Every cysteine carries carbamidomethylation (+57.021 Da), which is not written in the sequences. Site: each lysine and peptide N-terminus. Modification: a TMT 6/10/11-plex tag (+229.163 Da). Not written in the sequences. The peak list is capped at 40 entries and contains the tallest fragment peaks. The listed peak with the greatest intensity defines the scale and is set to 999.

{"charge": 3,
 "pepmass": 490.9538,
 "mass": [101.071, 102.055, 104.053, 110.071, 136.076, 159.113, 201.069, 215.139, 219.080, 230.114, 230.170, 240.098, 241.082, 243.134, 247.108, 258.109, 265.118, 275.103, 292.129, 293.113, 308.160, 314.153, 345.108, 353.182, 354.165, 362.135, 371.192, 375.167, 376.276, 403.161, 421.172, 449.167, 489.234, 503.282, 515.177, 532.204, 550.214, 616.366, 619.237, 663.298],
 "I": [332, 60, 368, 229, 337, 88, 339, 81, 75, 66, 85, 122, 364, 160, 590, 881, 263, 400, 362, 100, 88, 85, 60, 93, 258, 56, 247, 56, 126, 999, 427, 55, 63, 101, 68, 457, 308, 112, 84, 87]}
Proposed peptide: SWLHNDLK [probable, 90%]
PTMs: only the fixed ones; Bonds covered: 3 of 7; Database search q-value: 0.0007; Source protein: NADH-ubiquinone oxidoreductase 75 kDa subunit, mitochondrial (NDUFS1, P28331); Taxon: Homo sapiens; Precursor neutral mass: 1469.840 Da
Interpreted peaks: 110.071 Imm-H; 230.170 whole tag; 376.276 y1; 503.282 b2; 616.366 b3

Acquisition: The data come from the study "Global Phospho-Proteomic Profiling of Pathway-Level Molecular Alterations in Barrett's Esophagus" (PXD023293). Source organism: Homo sapiens. Recorded for this sample: material: esophageal biopsy; multiplexed: Barrett's esophagus, paired adjacent normal and non-Barrett's control biopsies. Digestion protease: trypsin. Data acquired on Q Exactive HF-X. Fragment peaks have been charge-reduced to 1+ wherever their charge could be determined.